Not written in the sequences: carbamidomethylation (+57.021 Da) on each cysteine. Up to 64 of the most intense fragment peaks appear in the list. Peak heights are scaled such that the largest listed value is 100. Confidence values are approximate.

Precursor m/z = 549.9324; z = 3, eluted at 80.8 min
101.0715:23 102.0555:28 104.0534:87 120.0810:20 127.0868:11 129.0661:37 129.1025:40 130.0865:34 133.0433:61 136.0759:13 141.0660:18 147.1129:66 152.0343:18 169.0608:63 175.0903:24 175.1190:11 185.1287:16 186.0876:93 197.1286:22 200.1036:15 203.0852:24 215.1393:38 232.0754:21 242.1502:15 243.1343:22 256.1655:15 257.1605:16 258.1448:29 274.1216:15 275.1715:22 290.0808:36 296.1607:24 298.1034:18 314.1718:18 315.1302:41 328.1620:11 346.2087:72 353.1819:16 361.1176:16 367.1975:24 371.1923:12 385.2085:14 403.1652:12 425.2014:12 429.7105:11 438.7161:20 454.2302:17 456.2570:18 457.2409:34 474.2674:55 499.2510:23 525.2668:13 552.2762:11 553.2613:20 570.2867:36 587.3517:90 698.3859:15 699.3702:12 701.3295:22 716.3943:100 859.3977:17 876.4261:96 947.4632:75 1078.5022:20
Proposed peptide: GQELAAMACELQAQK (confident)
PTMs: only the fixed ones; Calculated monoisotopic mass: 1646.7756 Da; Explained intensity: 89%; Bonds covered: 12 of 14; From protein: Periplakin (PPL, O60437); Organism: Homo sapiens
What each peak is: 101.0715 is immonium Q; 102.0555 is immonium E; 104.0534 is immonium M; 129.1025 is y1-H2O; 130.0865 is y1-NH3; 133.0433 is immonium C(cam); 147.1129 is y1; 169.0608 is b2-NH3; 175.0903 is int(AM-CO); 185.1287 is int(LA); 186.0876 is b2; 200.1036 is int(QA); 203.0852 is int(AM); 215.1393 is int(EL-CO); 232.0754 is int(AC); 242.1502 is int(LQ); 243.1343 is int(EL); 256.1655 is int(LAA); 257.1605 is y2-H2O; 258.1448 is y2-NH3; 274.1216 is int(AAM); 275.1715 is y2; 290.0808 is int(CE); 296.1607 is int(ELA-H2O); 298.1034 is b3-NH3; 314.1718 is int(ELA); 315.1302 is b3; 328.1620 is int(QAQ); 346.2087 is y3; 353.1819 is int(QEL-H2O); 361.1176 is int(ACE); 371.1923 is int(QEL); 385.2085 is int(ELAA); 403.1652 is int(CEL); 429.7105 is y7-H2O 2+; 438.7161 is y7 2+; 456.2570 is y4-H2O; 457.2409 is y4-NH3; 474.2674 is y4; 499.2510 is b5; 552.2762 is b6-H2O; 553.2613 is b6-NH3; 570.2867 is b6; 587.3517 is y5; 698.3859 is y6-H2O; 699.3702 is y6-NH3; 701.3295 is b7; 716.3943 is y6; 859.3977 is y7-NH3; 876.4261 is y7; 947.4632 is y8; 1078.5022 is y9

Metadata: Sample organism: Homo sapiens. Sample conditions: material: saliva; clinical group: healthy; fraction: 4. Digestion protease: trypsin. Fragmentation by HCD.